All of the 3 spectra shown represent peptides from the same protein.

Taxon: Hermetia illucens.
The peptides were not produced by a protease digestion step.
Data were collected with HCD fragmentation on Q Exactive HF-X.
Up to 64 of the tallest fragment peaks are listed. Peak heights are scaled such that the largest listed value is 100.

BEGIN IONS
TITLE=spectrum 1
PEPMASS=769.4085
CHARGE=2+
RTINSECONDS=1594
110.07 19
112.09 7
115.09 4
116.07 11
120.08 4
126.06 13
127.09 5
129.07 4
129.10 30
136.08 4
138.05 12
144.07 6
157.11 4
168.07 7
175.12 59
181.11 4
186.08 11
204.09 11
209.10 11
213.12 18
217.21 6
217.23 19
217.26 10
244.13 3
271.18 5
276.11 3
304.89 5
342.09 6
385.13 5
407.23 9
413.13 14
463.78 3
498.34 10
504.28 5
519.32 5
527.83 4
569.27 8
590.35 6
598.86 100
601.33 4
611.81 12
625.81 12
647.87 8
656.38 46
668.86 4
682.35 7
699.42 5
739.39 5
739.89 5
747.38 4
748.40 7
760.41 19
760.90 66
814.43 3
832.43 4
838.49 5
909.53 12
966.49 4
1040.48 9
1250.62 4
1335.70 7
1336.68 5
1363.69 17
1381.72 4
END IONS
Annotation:
175.12,y1
498.34,y4
699.42,y6
463.78,y8++
527.83,y9++
598.86,y11++
656.38,y12++
342.09,b3
413.13,b4
1040.48,b10
569.27,b11++
1250.62,b12
625.81,b12++
1363.69,b13
682.35,b13++
157.11,y1-H2O
271.18,y2-NH3
838.49,y7-NH3
909.53,y8-NH3
519.32,y9-NH3++
590.35,y11-NH3++
647.87,y12-NH3++
385.13,a4
1335.70,a13
760.41,prec-H2O++
760.90,prec-NH3++
112.09,Imm-R-NH3
Proposed sequence: (pyro)-QDDAAKARSNPLLR
Probability correct: 99%

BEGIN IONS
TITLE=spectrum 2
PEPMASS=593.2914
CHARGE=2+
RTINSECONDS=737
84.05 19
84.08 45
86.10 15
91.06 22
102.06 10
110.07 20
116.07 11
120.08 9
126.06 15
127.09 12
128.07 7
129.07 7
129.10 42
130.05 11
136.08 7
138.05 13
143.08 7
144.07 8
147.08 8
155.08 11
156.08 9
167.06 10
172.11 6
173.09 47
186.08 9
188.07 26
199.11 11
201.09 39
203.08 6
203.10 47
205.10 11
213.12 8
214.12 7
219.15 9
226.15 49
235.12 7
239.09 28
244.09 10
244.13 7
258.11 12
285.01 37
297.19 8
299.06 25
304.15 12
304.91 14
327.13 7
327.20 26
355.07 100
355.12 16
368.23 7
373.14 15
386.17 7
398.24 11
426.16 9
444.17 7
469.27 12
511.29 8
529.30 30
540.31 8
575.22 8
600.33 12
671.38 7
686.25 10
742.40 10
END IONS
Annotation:
203.10,y2
304.15,y3
529.30,y5
600.33,y6
671.38,y7
742.40,y8
201.09,b2
258.11,b3
373.14,b4
444.17,b5
511.29,y5-H2O
355.12,b4-H2O
426.16,b5-H2O
173.09,a2
214.12,AAA internal
244.09,GDA internal
297.19,APK internal
327.20,PKT internal
368.23,AAPK internal
398.24,APKT internal
84.05,Imm-E-H2O
84.08,Imm-K-NH3
102.06,Imm-E
Proposed sequence: AEGDAAAAPKTPS
Probability correct: 99%

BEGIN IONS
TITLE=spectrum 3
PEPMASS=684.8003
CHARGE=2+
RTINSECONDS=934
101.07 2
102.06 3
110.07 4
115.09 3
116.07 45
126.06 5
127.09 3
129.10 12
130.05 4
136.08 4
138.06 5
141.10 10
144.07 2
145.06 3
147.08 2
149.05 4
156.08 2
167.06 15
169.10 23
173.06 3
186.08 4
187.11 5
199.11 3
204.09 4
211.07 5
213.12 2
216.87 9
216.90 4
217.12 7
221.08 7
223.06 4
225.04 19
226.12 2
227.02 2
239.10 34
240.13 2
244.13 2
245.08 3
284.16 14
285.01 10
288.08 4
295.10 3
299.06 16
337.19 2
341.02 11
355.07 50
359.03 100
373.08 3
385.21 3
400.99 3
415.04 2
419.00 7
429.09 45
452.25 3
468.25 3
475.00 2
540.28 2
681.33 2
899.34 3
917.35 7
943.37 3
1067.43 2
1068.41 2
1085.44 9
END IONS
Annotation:
116.07,y1
187.11,y2
284.16,y3
452.25,y5
173.06,b2
288.08,b3
917.35,b8
1085.44,b10
169.10,y2-H2O
337.19,y4-H2O
899.34,b8-H2O
1067.43,b10-H2O
1068.41,b10-NH3
145.06,a2
102.06,Imm-E
Proposed sequence: GDDEENKEPAPAP
Probability correct: 99%

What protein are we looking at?
Uncharacterized protein (HERILL_LOCUS13447, A0A7R8V1A2).

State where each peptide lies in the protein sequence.
QDDAAKARSNPLLR (23-36), GDDEENKEPAPAP (130-142), AEGDAAAAPKTPS (176-188).

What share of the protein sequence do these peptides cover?
Residue count: 40 covered of 197 total (20%).